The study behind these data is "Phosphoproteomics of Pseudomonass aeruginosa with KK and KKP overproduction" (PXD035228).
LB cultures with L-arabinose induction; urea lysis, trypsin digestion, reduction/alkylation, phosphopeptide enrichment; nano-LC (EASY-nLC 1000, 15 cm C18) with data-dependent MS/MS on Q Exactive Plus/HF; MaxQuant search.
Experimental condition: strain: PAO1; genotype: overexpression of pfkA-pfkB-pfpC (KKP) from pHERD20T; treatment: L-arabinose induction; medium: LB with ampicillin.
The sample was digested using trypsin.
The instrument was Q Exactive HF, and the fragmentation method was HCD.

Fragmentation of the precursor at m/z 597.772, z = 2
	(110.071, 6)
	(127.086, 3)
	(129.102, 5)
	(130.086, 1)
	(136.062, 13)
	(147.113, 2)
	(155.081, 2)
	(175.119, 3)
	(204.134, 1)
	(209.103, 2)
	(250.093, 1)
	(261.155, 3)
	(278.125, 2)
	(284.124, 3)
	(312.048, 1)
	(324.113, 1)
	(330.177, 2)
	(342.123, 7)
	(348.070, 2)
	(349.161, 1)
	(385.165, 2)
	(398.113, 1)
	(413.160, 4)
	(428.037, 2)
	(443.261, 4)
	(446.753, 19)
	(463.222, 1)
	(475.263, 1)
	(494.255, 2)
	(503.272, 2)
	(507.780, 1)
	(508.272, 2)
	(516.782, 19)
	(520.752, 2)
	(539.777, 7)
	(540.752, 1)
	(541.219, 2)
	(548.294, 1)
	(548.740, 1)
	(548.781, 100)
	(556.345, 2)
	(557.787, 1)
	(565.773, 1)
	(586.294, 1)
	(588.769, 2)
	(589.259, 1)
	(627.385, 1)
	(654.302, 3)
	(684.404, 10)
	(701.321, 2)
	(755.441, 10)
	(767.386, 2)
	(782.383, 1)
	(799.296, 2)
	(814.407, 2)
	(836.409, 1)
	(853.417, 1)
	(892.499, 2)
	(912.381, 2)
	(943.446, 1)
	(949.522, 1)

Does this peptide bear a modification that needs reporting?
Yes, it has oxidation on M1 and phosphorylation on S9.

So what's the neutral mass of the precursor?
1193.529 Da, where the mass equals 2 times (m/z − 1.00728).

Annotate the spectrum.
110.071 is H immonium; 129.102 is y(1)-H2O; 130.086 is y(1)-NH3; 147.113 is y(1); 204.134 is y(2); 209.103 is internal-HA; 261.155 is y(3); 278.125 is b(3)-CH4SO; 324.113 is b(3)-H2O; 330.177 is y(4)-H3PO4; 342.123 is b(3); 349.161 is b(4)-CH4SO; 385.165 is a(4); 413.160 is b(4); 443.261 is y(5)-H3PO4; 446.753 is y(10)-H3PO4 2+; 475.263 is y(11)-H3PO4 2+; 541.219 is b(6); 548.781 is parent-H3PO4 2+; 556.345 is y(6)-H3PO4; 565.773 is parent-CH4SO 2+; 588.769 is parent-H2O 2+; 589.259 is parent-NH3 2+; 627.385 is y(7)-H3PO4; 654.302 is b(7); 684.404 is y(8)-H3PO4; 755.441 is y(9)-H3PO4; 767.386 is b(8); 782.383 is y(8); 836.409 is b(9)-H3PO4; 853.417 is y(9); 892.499 is y(10)-H3PO4; 949.522 is y(11)-H3PO4

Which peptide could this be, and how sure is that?
1. M[Oxidation]GHAGAIIS[Phospho]GGK - firm, 99%

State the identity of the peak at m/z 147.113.
The ion observed at m/z 147.113 is y(1). It represents the last residue (K), charge 1+.

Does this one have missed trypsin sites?
None present.